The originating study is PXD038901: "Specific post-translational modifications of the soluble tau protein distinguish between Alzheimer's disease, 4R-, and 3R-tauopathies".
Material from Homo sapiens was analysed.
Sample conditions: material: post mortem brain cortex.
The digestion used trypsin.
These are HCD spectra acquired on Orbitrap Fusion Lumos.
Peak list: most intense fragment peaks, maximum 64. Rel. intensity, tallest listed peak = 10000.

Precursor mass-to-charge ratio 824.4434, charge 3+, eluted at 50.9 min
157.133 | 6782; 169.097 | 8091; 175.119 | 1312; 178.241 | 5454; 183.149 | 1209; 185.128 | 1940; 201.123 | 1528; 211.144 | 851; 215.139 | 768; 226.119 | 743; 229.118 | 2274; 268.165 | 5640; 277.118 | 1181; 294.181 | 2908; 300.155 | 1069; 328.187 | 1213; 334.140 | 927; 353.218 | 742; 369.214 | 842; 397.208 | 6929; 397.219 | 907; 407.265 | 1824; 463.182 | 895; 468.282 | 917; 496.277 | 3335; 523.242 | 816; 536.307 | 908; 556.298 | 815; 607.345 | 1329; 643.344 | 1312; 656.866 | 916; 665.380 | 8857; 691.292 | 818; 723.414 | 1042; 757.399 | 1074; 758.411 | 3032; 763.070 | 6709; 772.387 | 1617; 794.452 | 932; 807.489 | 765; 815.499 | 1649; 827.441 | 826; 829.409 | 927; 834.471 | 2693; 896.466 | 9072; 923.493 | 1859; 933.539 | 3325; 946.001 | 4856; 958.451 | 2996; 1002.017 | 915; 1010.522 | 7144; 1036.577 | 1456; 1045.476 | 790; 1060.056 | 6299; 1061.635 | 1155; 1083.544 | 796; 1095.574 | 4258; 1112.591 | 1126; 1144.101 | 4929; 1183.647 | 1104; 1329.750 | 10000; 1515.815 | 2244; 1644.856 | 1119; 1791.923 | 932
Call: AIPAVEVFEGEPGNKVNLAELFK
Estimated probability: 0.99
Next best: nothing close
Modifications: none | Precursor mass error: -1.0 ppm | Intensity explained: 81% | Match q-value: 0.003 | Taxon: Homo sapiens
Ion assignments: 157.133: a2 | 169.097: internal-PA | 183.149: internal-IP-28 | 185.128: b2 | 201.123: internal-VE-28 | 211.144: internal-IP | 229.118: internal-VE | 268.165: internal-PAV | 277.118: internal-FE | 294.181: y2 | 300.155: internal-AVE | 328.187: internal-VEV | 334.140: internal-FEG | 353.218: b4 | 397.208: internal-PAVE | 397.219: internal-PGNK | 407.265: y3 | 463.182: internal-FEGE | 496.277: internal-PAVEV | 536.307: y4 | 607.345: y5 | 643.344: internal-PAVEVF | 656.866: y12-17^2 | 665.380: y12^2 | 758.411: y14^2 | 763.070: y21^3 | 834.471: y7 | 896.466: y16^2 | 933.539: y8 | 946.001: y17^2 | 1002.017: y18-17^2 | 1010.522: y18^2 | 1060.056: y19^2 | 1061.635: y9 | 1095.574: y20^2 | 1144.101: y21^2 | 1329.750: y12 | 1515.815: y14 | 1644.856: y15 | 1791.923: y16